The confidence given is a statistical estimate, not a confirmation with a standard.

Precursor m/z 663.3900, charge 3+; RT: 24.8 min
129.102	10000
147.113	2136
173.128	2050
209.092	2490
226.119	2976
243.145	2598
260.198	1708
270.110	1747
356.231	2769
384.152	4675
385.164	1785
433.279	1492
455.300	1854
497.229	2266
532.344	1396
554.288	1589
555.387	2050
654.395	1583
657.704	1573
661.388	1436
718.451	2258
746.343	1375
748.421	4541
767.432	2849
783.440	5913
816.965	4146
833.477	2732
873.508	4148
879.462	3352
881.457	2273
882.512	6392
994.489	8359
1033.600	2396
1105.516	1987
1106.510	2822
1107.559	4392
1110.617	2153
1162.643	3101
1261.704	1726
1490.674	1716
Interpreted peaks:
  147.113 y1 +K
  260.198 y2 +I
  555.387 y5 +PVV
  718.451 y6 +Y
  833.477 y7 +D
  1033.600 y9 +SI
  1162.643 y10 +E
  1261.704 y11 +V
  767.432 y14^2 +SGK
  816.965 y15^2 +V
  873.508 y16^2 +L
  243.145 b2 +NK
  356.231 b3 +L
  455.300 b4 +V
  129.102 y1-18
  226.119 b2-17
Possible identities:
1. NKLVSGKVESIDYPVVIK | 0.99
PTMs: none
Molecular formula: C91H154N22O27
Share of listed intensity explained: 42%
Cleavages seen: 11 of 17
Measured neutral mass: 1987.148 Da
Residues whose order the peaks leave open: N1-K2, S5-K7, S10-I11, P14-V16
Another precursor seems to contribute: KVGIGQAEVIDMSEVASKK, charge 3, m/z 663.70; its peaks: y4 433.279, y5 532.344, b7 654.395, y6 661.388, y7 748.421, b8 783.440, y8 879.462, b9 882.512, y9 994.489, b11 1110.617

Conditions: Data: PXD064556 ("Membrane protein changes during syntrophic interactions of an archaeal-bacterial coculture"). The study covers Nitratidesulfovibrio vulgaris str. Hildenborough and Methanococcus maripaludis S2. Sample conditions: treatment: monoculture; material: whole cells; medium: CCMA medium, anaerobic, 37 °C; time: stationary phase. The protease here was trypsin. Peptides were fragmented with HCD and the spectra were recorded on Orbitrap Exploris 480.